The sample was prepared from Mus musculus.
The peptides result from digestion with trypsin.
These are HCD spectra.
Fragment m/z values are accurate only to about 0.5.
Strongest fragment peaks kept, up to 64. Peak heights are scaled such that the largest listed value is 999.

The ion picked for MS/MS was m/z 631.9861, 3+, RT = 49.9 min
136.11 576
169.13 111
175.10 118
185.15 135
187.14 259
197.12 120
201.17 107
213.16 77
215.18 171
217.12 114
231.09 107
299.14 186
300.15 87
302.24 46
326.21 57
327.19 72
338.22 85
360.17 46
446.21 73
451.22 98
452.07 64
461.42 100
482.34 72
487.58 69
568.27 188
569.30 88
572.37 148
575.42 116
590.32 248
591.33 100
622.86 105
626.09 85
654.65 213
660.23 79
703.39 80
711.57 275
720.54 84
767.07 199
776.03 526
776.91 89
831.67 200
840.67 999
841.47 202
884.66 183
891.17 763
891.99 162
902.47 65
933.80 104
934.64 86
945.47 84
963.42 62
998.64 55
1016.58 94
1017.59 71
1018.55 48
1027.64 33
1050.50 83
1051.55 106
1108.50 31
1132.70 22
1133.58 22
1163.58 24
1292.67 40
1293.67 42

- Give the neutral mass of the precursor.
  With 1.00728 as the proton mass, (m/z − 1.00728) × 3 = 1892.936 Da.

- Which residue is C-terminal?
  It is arginine (R).

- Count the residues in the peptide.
  The peptide has 15 residues.

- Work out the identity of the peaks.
  136.11 Y immonium; 175.10 y(1); 187.14 a(2); 197.12 b(2)-H2O; 215.18 b(2); 326.21 b(3)-H2O; 482.34 y(7)^2; 572.37 y(4); 575.42 y(8)^2; 654.65 y(10)^2; 711.57 y(11)^2; 767.07 y(12)-H2O^2; 776.03 y(12)^2; 840.67 y(13)^2; 891.17 y(14)^2; 963.42 y(7)

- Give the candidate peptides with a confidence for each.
  1) LTEENGTWYLDQIRR 0.99

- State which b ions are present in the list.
  b2.

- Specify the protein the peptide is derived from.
  Arylamine N-acetyltransferase 2 (Nat2, P50295), residues 152 to 166 (not unique: other genes encoding it, 1).

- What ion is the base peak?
  m/z 840.67 is identified as y(13)^2, representing the last 13 residues (EENGTWYLDQIRR), charge 2+.